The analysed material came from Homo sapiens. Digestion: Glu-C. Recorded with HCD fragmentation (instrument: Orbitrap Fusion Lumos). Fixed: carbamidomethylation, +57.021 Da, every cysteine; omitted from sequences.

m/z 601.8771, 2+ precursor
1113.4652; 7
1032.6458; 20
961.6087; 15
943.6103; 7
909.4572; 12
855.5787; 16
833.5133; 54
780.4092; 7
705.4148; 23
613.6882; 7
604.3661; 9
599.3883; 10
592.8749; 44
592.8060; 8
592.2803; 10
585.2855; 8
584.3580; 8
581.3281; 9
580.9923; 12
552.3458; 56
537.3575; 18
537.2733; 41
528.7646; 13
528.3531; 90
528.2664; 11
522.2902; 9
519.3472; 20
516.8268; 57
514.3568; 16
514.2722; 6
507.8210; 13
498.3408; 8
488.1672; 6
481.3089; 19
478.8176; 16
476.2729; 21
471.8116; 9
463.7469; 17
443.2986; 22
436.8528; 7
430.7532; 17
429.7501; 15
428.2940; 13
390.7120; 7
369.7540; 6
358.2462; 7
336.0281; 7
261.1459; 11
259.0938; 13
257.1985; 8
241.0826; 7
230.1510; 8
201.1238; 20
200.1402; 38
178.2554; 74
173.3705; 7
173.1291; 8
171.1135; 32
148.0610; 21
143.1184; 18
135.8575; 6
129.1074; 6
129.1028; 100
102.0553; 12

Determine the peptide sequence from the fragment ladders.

The precursor ion at m/z 601.8771 carries charge 2+, so its neutral mass is 1201.740 Da.

y ladder from the C-terminus, baseline water + proton = 19.018:
y1 148.0610: +129.0432 = E
y2 261.1459: +113.0849 = L/I
y4 476.2729: +215.1270 = possibly K + S (order not shown)
y5 604.3661: +128.0932 = K
y6 705.4148: +101.0487 = T
y7 833.5133: +128.0985 = K
y8 961.6087: +128.0954 = K
y9 1032.6458: +71.0371 = A
Intact peptide (MH+) less the final y ion: 170.10 = possibly A + V, or G + L/I (order not shown)

b series, read from the N-terminus, beginning at a proton (1.007):
b2 171.1135: +170.1062 = possibly A + V, or G + L/I (order not shown)
b? 498.3408: +327.2273 = a gap, not read here
b? 599.3883: +101.0475 = T
b? 855.5787: +256.1904 = perhaps K + K
Between the last b ion and the whole peptide (MH+ - H2O): 329.16 = a gap, not read here

From b 855.5787, y 476.2729 and the neutral mass: 128.10 = K
From b 855.5787, y 261.1459 and the neutral mass: 87.03 = S

Reading, N- to C-terminus: [gap 170.1062]AKKTKKSLE (unresolved stretches are given as masses). Read L as L or I.

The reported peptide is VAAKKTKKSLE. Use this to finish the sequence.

The gap of 170.1062 is VA, calculated 170.106.
The peptide's calculated mass is 1201.739 Da.

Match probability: 0.99
Peak assignments:
| m/z | ion |
|---|---|
| 102.0553 | Imm-E |
| 143.1184 | a2 |
| 148.0610 | y1 |
| 171.1135 | b2 |
| 173.1291 | internal SL-CO |
| 200.1402 | internal AK |
| 201.1238 | internal SL |
| 230.1510 | internal KT |
| 257.1985 | internal KK |
| 261.1459 | y2 |
| 358.2462 | internal KKT |
| 428.2940 | b8++ |
| 471.8116 | b9++ |
| 476.2729 | y4 |
| 481.3089 | y8++ |
| 498.3408 | b5 |
| 507.8210 | y9-H2O++ |
| 516.8268 | y9++ |
| 519.3472 | b10-H2O++ |
| 528.3531 | b10++ |
| 552.3458 | y10++ |
| 592.8749 | precursor-H2O++ |
| 599.3883 | b6 |
| 604.3661 | y5 |
| 705.4148 | y6 |
| 833.5133 | y7 |
| 855.5787 | b8 |
| 961.6087 | y8 |
| 1032.6458 | y9 |